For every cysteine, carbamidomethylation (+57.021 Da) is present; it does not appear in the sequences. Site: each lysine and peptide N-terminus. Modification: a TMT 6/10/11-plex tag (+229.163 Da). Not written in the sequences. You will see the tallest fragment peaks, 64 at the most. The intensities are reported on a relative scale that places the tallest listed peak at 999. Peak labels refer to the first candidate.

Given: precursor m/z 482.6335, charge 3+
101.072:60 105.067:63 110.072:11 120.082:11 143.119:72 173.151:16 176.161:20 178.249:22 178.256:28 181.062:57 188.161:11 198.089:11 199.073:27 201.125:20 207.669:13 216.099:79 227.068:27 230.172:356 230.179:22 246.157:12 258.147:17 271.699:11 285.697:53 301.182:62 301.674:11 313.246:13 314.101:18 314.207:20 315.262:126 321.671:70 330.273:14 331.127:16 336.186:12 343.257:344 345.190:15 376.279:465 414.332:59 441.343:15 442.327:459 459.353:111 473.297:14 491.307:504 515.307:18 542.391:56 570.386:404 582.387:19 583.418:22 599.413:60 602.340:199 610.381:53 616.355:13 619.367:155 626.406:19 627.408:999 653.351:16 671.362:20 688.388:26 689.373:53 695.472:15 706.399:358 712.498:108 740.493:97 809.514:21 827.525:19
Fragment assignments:
  376.279 y1+
  491.307 y2+
  246.157 y2++
  619.367 y3+
  706.399 y4+
  343.257 b1+
  442.327 b2+
  570.386 b3+
  627.408 b4+
  740.493 b5+
  827.525 b6+
  473.297 y2-H2O+
  602.340 y3-NH3+
  301.182 y3-H2O++
  301.674 y3-NH3++
  688.388 y4-H2O+
  689.373 y4-NH3+
  345.190 y4-NH3++
  610.381 b4-NH3+
  809.514 b6-H2O+
  315.262 a1+
  414.332 a2+
  542.391 a3+
  599.413 a4+
  712.498 a5+
  198.089 internal SQ-H2O
  201.125 internal IS
  216.099 internal SQ
  258.147 internal GIS
  331.127 internal SQD
  101.072 imm(Q)
  230.172 cleaved tag
Suggested sequence: LVQGISQDK - 99%
PTMs: only the fixed ones; Formula: C58[13C]8H114N14[15N]2O19; Bond coverage: 8 of 8; Source protein: Nucleotide-binding protein Dhaf_3127 (Dhaf_3127, B8G089); Location: 99-107; Residues the ladder does not order: none

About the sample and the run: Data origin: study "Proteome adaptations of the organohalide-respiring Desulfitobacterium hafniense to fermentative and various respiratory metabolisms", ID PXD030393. The sample under study is from Desulfitobacterium hafniense DCB-2. The sample: strain: DCB-2; material: cells; extract: OFF-Gel peptide fraction; fraction: 04. Digestion enzyme: trypsin. These are HCD spectra acquired on Orbitrap Fusion Lumos.